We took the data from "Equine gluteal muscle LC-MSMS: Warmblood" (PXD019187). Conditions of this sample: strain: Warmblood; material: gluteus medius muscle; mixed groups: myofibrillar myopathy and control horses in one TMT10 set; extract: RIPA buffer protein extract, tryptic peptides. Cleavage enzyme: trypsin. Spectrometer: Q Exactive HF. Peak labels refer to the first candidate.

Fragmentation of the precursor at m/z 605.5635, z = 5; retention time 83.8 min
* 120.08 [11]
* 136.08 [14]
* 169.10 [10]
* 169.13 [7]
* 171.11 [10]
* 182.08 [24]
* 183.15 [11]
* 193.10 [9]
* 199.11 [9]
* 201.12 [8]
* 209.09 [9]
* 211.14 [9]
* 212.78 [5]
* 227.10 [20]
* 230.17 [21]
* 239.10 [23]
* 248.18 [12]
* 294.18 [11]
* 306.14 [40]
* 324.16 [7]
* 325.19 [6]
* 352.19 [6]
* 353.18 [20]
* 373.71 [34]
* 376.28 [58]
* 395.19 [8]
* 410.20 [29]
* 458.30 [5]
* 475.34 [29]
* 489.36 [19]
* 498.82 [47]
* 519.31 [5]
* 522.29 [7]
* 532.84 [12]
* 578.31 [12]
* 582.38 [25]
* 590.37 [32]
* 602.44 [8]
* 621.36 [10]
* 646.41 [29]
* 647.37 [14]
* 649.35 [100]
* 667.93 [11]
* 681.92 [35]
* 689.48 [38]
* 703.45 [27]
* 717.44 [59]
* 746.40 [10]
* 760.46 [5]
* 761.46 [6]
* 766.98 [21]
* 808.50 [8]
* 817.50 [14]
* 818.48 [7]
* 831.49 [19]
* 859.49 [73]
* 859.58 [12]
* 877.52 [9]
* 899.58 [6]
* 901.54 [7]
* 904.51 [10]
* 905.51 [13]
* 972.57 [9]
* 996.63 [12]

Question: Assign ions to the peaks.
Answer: whole tag (230.17) | internal-PPV (294.18) | internal-PEP-H2O (306.14) | internal-PEP (324.16) | y1 (376.28) | internal-PAPE (395.19) | y2 (475.34) | y7^2 (498.82) | internal-PPVLD (522.29) | b9^2 (532.84) | b10^2 (582.38) | y3 (590.37) | internal-PPVLDV (621.36) | b11^2 (646.41) | b12^2 (681.92) | y4 (703.45) | b13^2 (717.44) | b14^2 (766.98) | b15-H2O^2 (808.50) | b15^2 (817.50) | y14^2 (831.49) | y6 (899.58) | b17^2 (901.54) | y7 (996.63)

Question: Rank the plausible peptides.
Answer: (tmt)-GVAGALRPLVQAAVTPAPEPPVLDVK(tmt)
Confidence: 99%

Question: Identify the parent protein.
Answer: Cytochrome b-c1 complex subunit Rieske, mitochondrial (UQCRFS1, F6QGE9), residues 21 to 46.

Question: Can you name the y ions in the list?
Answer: y1, y2, y3, y4, y6, y7 and y14.